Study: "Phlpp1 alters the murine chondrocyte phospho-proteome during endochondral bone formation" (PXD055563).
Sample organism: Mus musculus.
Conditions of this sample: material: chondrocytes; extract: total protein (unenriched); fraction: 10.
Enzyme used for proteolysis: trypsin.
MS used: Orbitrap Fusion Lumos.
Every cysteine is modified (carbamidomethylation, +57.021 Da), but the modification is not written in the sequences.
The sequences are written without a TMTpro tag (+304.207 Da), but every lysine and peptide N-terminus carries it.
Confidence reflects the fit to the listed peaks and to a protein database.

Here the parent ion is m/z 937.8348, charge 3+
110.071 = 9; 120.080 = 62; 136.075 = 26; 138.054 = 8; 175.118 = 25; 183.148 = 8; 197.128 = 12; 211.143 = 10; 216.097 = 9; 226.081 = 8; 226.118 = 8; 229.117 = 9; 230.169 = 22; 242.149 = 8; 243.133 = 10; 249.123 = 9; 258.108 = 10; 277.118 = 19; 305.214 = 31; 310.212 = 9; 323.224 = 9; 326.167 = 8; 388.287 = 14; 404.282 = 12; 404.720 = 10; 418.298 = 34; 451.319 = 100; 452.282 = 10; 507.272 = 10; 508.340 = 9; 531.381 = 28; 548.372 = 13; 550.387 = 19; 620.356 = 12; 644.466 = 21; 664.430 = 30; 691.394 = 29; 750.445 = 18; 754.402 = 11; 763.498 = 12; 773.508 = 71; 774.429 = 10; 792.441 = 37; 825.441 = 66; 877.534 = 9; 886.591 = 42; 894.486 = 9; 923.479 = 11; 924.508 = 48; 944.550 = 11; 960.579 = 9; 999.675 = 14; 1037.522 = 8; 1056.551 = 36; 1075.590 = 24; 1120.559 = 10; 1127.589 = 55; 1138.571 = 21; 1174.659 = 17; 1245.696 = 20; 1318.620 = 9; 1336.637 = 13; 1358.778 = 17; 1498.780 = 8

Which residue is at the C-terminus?
Arginine, i.e. R.

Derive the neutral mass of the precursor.
First m/z − 1.00728, then × 3: 2810.483 Da.

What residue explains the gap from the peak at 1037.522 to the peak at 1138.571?
It works out to 101.049, which fits threonine (T) (residue mass 101.048).

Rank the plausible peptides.
SDLATMNTSEVLAVMNTLLSVAAR
Posterior probability: 99%

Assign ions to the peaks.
[(792.441, "b5"), (305.214, "cleaved tag"), (691.394, "b4"), (175.118, "y1"), (1075.590, "y10"), (1138.571, "b8"), (1245.696, "y12"), (1358.778, "y13"), (1174.659, "y11"), (1336.637, "b10-H2O"), (620.356, "b3"), (944.550, "y9"), (923.479, "b6"), (507.272, "b2"), (1120.559, "b8-H2O"), (774.429, "b5-H2O"), (1037.522, "b7"), (242.149, "internal VAA")]

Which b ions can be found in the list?
b2, b3, b4, b5, b6, b7 and b8.

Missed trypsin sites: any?
No missed sites.

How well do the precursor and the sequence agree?
The theoretical value, m/z 937.8354, yields a relative error of -0.6 ppm.

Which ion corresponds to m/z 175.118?
It is y1 at m/z 175.118: the last residue (R), charge 1+.